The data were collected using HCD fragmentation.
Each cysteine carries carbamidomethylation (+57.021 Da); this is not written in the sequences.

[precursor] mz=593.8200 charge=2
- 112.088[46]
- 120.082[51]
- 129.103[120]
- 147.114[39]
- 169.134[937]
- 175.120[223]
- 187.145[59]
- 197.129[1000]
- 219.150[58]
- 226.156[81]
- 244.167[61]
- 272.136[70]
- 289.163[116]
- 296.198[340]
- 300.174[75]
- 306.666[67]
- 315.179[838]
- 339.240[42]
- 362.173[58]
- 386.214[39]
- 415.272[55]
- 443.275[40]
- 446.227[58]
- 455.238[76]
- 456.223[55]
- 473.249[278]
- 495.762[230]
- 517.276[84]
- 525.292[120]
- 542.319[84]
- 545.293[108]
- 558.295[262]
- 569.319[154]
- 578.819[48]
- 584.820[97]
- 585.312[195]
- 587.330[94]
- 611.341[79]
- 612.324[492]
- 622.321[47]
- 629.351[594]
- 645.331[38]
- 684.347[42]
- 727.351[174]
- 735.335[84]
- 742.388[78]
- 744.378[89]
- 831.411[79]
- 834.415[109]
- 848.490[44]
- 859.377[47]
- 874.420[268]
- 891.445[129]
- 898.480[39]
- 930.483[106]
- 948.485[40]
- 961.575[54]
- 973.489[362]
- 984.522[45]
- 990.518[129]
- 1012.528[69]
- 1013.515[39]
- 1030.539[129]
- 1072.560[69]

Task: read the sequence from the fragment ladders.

Neutral mass 1185.625 Da (precursor m/z 593.8200, 2+).

y series, C-terminal residue first, counted from water plus a proton (19.018):
y1 175.120: +156.102 = R
y2 289.163: +114.043 = N
y4 542.319: +253.156 = perhaps P + R (order unknown)
y5 629.351: +87.032 = S
y6 744.378: +115.027 = D
y7 891.445: +147.067 = F
y8 990.518: +99.073 = V
From: last y ion; to: whole peptide (MH+); difference: 196.11 = perhaps P + V (order unknown)

b series, reading in from the N-terminus, initial value a proton (1.007):
b2 197.129: +196.122 = perhaps P + V (order unknown)
b3 296.198: +99.069 = V
b5 558.295: +262.097 = perhaps D + F, or M + M (order unknown)
b6 645.331: +87.036 = S
b7 742.388: +97.057 = P
b8 898.480: +156.092 = R
b9 1012.528: +114.048 = N
From the last b ion up to MH+ less water: 156.09 = R

The steps fix (196.122 Da)VFDSPRNR, where a mass stands for residues that they leave open.

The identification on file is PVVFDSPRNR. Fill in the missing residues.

PV weighs 196.121, for the gap of 196.122.
Its calculated mass is 1185.625 Da, and the precursor gives 1185.625.

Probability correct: 0.99
Explained peaks: 175.120 = y1, 289.163 = y2, 542.319 = y4, 629.351 = y5, 315.179 = y5(2+), 744.378 = y6, 891.445 = y7, 446.227 = y7(2+), 990.518 = y8, 495.762 = y8(2+), 545.293 = y9(2+), 197.129 = b2, 296.198 = b3, 558.295 = b5, 645.331 = b6, 742.388 = b7, 898.480 = b8, 1012.528 = b9, 272.136 = y2-NH3, 525.292 = y4-NH3, 611.341 = y5-H2O, 612.324 = y5-NH3, 306.666 = y5-NH3(2+), 727.351 = y6-NH3, 874.420 = y7-NH3, 973.489 = y8-NH3, 1072.560 = y9-NH3, 169.134 = a2, 584.820 = parent-H2O(2+), 585.312 = parent-NH3(2+), 362.173 = internal VFD, 455.238 = internal SPRN, 456.223 = internal DSPR, 112.088 = imm. R-NH3, 120.082 = imm. F